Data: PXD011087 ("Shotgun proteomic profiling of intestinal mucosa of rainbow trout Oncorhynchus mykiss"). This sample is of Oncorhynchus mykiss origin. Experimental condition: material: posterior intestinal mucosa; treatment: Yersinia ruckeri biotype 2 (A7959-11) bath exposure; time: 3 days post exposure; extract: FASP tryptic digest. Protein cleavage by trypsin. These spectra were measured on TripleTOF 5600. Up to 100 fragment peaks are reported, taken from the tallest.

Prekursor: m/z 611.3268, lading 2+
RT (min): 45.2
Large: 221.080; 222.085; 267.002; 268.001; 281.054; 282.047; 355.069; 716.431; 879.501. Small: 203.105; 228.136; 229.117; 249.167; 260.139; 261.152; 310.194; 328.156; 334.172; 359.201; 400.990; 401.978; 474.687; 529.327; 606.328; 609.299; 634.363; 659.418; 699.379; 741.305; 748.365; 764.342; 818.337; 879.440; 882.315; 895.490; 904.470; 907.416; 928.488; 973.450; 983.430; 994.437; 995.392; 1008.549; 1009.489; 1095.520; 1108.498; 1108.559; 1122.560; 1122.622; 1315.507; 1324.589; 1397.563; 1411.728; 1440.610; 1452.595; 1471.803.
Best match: VNEYGLALTNK (fairly confident)
Modifications: none
Formula: C54H88N14O18
Monoisotopic mass: 1220.6401 Da
Precursor error: -0.9 ppm
Explained intensity: 14%
Measured neutral mass: 1220.639 Da
Stretches of unproven order: L6-T9, N10-K11
Fragment annotation:
879.501: y8
716.431: y7
261.152: y2
1008.549: y9
659.418: y6
1122.560: y10